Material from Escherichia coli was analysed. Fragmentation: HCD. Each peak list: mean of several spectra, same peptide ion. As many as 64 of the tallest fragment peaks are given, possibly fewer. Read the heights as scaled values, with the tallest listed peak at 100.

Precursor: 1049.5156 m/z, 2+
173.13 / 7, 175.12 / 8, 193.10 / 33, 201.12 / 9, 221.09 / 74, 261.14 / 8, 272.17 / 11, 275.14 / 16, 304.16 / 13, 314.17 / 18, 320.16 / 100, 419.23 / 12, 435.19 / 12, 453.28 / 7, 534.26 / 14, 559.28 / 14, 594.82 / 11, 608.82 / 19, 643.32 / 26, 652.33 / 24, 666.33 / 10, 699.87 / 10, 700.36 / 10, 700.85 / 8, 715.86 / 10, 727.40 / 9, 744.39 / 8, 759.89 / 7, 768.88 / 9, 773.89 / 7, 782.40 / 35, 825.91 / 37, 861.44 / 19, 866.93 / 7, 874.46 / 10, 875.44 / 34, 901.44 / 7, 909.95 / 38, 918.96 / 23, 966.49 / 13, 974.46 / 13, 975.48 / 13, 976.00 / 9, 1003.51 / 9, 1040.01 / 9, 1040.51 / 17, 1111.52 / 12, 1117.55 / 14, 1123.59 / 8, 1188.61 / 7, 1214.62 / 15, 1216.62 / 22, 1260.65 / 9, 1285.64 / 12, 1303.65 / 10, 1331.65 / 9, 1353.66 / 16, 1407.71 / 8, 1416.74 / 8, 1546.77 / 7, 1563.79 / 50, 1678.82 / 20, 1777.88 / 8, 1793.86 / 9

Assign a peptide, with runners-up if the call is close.
GYVVDPLGK[Carboxymethyl]HHFENVSIE 0.99

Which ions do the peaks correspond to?
193.10: a2, 221.09: b2, 261.14: y2, 314.17: internal-VVD, 320.16: b3, 419.23: b4, 534.26: b5, 744.39: b7, 773.89: y13-H2O++, 866.93: b15-H2O++, 974.46: y8, 1040.51: precursor-H2O++, 1111.52: y9, 1546.77: y13-H2O